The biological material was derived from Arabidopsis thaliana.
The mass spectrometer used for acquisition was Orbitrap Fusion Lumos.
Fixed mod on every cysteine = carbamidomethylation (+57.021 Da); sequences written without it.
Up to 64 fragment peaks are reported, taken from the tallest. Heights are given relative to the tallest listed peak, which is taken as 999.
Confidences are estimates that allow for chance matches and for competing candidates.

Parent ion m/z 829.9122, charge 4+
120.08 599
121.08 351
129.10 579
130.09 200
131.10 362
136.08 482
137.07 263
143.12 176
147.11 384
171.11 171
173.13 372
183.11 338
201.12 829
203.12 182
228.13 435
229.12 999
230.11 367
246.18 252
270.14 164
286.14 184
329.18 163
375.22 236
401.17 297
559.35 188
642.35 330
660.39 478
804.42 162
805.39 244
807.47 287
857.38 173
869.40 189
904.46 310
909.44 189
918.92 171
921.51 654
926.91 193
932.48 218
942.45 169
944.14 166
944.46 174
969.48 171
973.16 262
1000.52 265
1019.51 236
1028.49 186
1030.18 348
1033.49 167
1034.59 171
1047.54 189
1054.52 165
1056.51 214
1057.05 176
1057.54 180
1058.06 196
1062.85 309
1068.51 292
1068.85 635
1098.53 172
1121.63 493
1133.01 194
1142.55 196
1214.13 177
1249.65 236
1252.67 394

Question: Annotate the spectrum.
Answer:
120.08,immonium F
129.10,y(1)-H2O
130.09,y(1)-NH3
147.11,y(1)
201.12,a(2)
228.13,int(LN)
229.12,b(2)
246.18,y(2)
286.14,b(3)
375.22,y(3)
401.17,b(4)
559.35,y(5)
660.39,y(6)
807.47,y(7)
921.51,y(8)
1000.52,y(17)(2+)
1030.18,y(28)(3+)
1034.59,y(9)
1057.05,y(18)(2+)
1057.54,y(18)(2+) isotope
1068.51,y(29)(3+)
1068.85,y(29)(3+) isotope
1121.63,y(10)
1133.01,b(21)-H2O(2+)
1214.13,y(21)(2+)
1249.65,y(22)(2+)
1252.67,y(11)

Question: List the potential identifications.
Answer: IDGDSTETANSLLHIHNM[+15.9949]VMSLNFTAIEVK
Estimated confidence: 95%
Runners-up: none

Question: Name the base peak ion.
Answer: m/z: 229.12 | Ion: b(2) | Description: the first 2 residues (ID), charge 1+

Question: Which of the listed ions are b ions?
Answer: b2, b3 and b4.

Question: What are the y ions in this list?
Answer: y1, y2, y3, y5, y6, y7, y8, y9, y10, y11, y17, y18, y21, y22, y28 and y29.